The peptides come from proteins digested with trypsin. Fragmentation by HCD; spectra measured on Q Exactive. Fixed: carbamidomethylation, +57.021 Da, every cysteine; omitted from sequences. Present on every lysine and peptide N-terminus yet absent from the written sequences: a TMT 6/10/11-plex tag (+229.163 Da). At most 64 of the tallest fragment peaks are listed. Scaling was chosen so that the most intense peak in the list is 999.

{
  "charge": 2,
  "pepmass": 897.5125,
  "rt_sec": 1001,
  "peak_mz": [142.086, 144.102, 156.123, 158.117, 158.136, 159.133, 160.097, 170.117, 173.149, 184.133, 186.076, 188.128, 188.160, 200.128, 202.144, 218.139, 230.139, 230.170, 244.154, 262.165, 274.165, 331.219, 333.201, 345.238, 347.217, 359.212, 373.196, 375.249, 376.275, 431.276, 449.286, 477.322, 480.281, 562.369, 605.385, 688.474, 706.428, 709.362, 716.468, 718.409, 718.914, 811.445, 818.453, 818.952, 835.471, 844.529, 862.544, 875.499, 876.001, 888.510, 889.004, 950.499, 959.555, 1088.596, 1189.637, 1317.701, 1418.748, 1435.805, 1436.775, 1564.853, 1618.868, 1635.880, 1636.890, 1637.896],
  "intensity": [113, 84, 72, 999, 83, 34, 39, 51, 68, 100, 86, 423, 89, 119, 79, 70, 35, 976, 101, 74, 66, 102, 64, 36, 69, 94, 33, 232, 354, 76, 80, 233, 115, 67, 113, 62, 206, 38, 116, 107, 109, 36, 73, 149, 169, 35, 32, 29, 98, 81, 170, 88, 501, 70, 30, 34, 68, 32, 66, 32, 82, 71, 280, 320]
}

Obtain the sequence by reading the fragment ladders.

A neutral mass of 1793.010 Da follows from the precursor at m/z 897.5125 with charge 2+.

y series from the C-terminal end, starting value H2O + H+ (19.018):
y1 376.275: +357.257 = K(+229.16)
y2 477.322: +101.047 = T
y3 605.385: +128.063 = Q
y4 706.428: +101.043 = T
y5 835.471: +129.043 = E
y6 950.499: +115.028 = D
y8 1435.805: +485.306 = a gap consistent with K(+229.16) + Q
Subtract the last y ion from the whole peptide (MH+): 358.21 = E with the terminal +229.16

From a start of one proton (1.007), the b ions read from the N-terminal end:
b1 359.212: +358.205 = E with the terminal +229.16
b2 716.468: +357.256 = K(+229.16)
b3 844.529: +128.061 = Q
b4 959.555: +115.026 = D
b5 1088.596: +129.041 = E
b6 1189.637: +101.041 = T
b7 1317.701: +128.064 = Q
b8 1418.748: +101.047 = T
Going from the last b ion to the whole peptide (MH+ minus water): 357.26 = K(+229.16)

The spectrum matches EKQDETQTK, whose calculated mass is 1793.014 Da.

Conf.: 99%
Ions assigned: 376.28 = y1, 477.32 = y2, 605.39 = y3, 706.43 = y4, 835.47 = y5, 950.50 = y6, 1435.81 = y8, 718.41 = y8++, 359.21 = b1, 716.47 = b2, 844.53 = b3, 959.56 = b4, 480.28 = b4++, 1088.60 = b5, 1189.64 = b6, 1317.70 = b7, 1418.75 = b8, 331.22 = a1, 688.47 = a2, 888.51 = prec-H2O++, 889.00 = prec-NH3++, 230.17 = cleaved tag, 718.91 = y8++ 13C